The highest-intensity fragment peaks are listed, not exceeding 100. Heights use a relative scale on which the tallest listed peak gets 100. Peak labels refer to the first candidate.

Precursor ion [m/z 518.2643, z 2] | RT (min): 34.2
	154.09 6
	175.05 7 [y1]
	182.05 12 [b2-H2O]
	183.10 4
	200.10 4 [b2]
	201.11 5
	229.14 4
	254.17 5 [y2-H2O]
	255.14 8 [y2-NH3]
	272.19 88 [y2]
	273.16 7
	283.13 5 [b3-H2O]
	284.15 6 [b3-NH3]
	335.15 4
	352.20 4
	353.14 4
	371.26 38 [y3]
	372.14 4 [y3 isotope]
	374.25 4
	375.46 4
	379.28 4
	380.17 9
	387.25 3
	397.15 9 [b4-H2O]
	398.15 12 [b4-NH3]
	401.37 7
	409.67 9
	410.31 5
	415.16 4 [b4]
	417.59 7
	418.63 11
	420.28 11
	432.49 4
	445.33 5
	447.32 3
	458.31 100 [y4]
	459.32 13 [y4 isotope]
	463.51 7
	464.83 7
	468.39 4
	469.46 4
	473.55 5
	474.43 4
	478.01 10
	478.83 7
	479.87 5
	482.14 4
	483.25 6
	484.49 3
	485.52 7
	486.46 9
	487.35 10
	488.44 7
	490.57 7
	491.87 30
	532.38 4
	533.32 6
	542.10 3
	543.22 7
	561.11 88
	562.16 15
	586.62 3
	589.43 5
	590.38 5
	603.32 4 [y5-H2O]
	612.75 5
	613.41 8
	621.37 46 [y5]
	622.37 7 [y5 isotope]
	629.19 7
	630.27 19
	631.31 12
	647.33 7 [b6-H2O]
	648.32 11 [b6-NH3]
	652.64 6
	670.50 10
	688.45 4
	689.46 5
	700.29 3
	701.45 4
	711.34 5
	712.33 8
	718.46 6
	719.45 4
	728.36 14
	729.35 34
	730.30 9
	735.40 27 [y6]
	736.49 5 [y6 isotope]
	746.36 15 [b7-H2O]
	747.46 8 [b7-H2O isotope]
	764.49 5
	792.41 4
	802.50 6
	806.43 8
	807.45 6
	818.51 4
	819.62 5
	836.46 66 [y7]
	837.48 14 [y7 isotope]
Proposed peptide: QATNYSVPR (prob. 99%)
Matched intensity: 47%
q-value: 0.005
From protein: Elongation factor G (fusA, Q601W8)
Position in protein: 122-130
Precursor neutral mass: 1034.514 Da

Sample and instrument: The study covers Mesomycoplasma hyopneumoniae 232 and Mycoplasma feriruminatoris. Experimental condition: strain: 232; material: cells; medium: Hayflick medium without glucose with 0.5% sodium pyruvate; time: 48 h growth. Protease for the digest: trypsin. Acquisition: CID on LTQ Orbitrap Velos. Fragments were measured at unit resolution, so match them within 0.5 m/z.